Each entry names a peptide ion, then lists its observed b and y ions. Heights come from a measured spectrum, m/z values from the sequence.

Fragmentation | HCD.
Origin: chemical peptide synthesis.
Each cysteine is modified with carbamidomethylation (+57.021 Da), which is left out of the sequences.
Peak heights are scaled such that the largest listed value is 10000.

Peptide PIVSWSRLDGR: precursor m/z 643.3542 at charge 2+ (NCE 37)
175.119; 989 = y1,
211.144; 3955 = b2,
232.140; 10000 = y2,
310.213; 659 = b3,
347.167; 220 = y3,
397.245; 439 = b4,
445.236; 220 = y7^2,
460.251; 330 = y4,
488.752; 220 = y8^2,
538.286; 659 = y9^2,
594.828; 330 = y10^2,
826.457; 330 = b7,
889.464; 110 = y7,
976.496; 220 = y8,
1054.568; 3735 = b9,
1075.564; 220 = y9,
1111.589; 220 = b10

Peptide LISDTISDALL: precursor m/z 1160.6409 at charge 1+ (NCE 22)
518.282; 400 = y5,
530.282; 1600 = b5,
631.366; 300 = y6,
643.366; 2300 = b6,
730.398; 700 = b7,
732.414; 400 = y7,
845.425; 1801 = b8,
916.462; 10000 = b9,
934.473; 500 = y9,
1029.546; 9502 = b10

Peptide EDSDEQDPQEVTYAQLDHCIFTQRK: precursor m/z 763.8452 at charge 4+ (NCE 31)
147.113; 1899 = y1,
245.077; 2100 = b2,
332.109; 1300 = b3,
447.136; 800 = b4,
532.320; 1300 = y4,
545.285; 1600 = y8^2,
576.178; 800 = b5,
594.298; 500 = y14^3,
602.798; 600 = y9^2,
659.340; 1200 = y10^2,
670.335; 600 = y16^3,
679.389; 2100 = y5,
704.237; 800 = b6,
723.370; 1300 = y11^2,
745.372; 3501 = y18^3,
758.888; 5898 = y12^2,
819.264; 2200 = b7,
826.401; 400 = y20^3,
840.420; 5898 = y13^2,
890.944; 10000 = y14^2,
940.478; 4500 = y15^2,
952.503; 1801 = y7,
1004.999; 3501 = y16^2,
1044.375; 600 = b9,
1069.028; 700 = y17^2,
1089.562; 3000 = y8,
1117.555; 1400 = y18^2,
1173.418; 700 = b10,
1204.589; 1500 = y9,
1317.673; 800 = y10,
1445.732; 500 = y11

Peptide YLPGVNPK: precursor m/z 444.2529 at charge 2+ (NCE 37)
147.113; 4399 = y1,
244.166; 6802 = y2,
277.155; 800 = b2,
306.179; 7100 = y6^2,
358.208; 3301 = y3,
457.277; 1200 = y4,
514.298; 7402 = y5,
611.351; 10000 = y6

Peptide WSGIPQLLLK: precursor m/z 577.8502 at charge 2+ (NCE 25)
147.113; 300 = y1,
260.197; 400 = y2,
274.119; 1700 = b2,
331.140; 1700 = b3,
356.242; 1000 = y6^2,
373.281; 300 = y3,
444.224; 1400 = b4,
486.365; 200 = y4,
614.424; 100 = y5,
711.476; 10000 = y6,
824.560; 300 = y7,
881.582; 3101 = y8,
968.614; 1899 = y9

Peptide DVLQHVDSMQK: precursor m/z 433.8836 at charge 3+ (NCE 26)
147.113; 984 = y1,
215.103; 2788 = b2,
275.171; 328 = y2,
422.703; 5903 = y7^2,
486.732; 984 = y8^2,
493.244; 984 = y4,
543.274; 10000 = y9^2,
593.304; 656 = b5,
608.271; 1639 = y5,
707.339; 1639 = y6,
844.398; 3770 = y7

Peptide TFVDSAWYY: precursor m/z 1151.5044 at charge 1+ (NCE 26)
249.123; 2421 = b2,
345.145; 3474 = y2,
348.192; 1263 = b3,
463.219; 3369 = b4,
531.224; 2211 = y3,
550.251; 1685 = b5,
602.261; 421 = y4,
621.288; 10000 = b6,
689.293; 316 = y5,
807.367; 8525 = b7,
903.388; 211 = y7,
970.430; 4946 = b8

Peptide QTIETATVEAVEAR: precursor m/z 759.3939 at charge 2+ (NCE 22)
175.119; 1400 = y1,
230.114; 3799 = b2,
246.156; 1600 = y2,
343.198; 1700 = b3,
375.199; 3701 = y3,
472.240; 2200 = b4,
473.254; 300 = y9^2,
474.267; 1700 = y4,
523.777; 300 = y10^2,
545.304; 2900 = y5,
573.288; 900 = b5,
588.299; 600 = y11^2,
644.325; 1300 = b6,
644.841; 700 = y12^2,
674.347; 8599 = y6,
745.373; 800 = b7,
773.415; 5098 = y7,
844.441; 900 = b8,
874.463; 10000 = y8,
945.500; 6602 = y9,
973.484; 500 = b9,
1044.521; 300 = b10,
1046.548; 6602 = y10,
1143.589; 700 = b11,
1175.590; 5898 = y11,
1288.674; 3799 = y12

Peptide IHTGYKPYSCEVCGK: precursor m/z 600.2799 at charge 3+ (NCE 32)
147.113; 700 = y1,
204.134; 1600 = y2,
251.150; 10000 = b2,
352.198; 1000 = b3,
364.165; 2800 = y3,
376.657; 200 = y6^2,
409.219; 200 = b4,
463.233; 1100 = y4,
480.751; 100 = b8^2,
550.231; 2000 = y9^2,
572.283; 600 = b5,
592.276; 700 = y5,
604.282; 100 = b10^2,
614.278; 1801 = y10^2,
668.803; 300 = b11^2,
695.810; 200 = y11^2,
700.378; 400 = b6,
718.337; 100 = b12^2,
724.321; 1600 = y12^2,
752.307; 1100 = y6,
774.845; 8599 = y13^2,
826.863; 100 = b14^2,
839.339; 2900 = y7,
843.374; 700 = y14^2,
1002.402; 1100 = y8,
1099.455; 7100 = y9,
1227.550; 200 = y10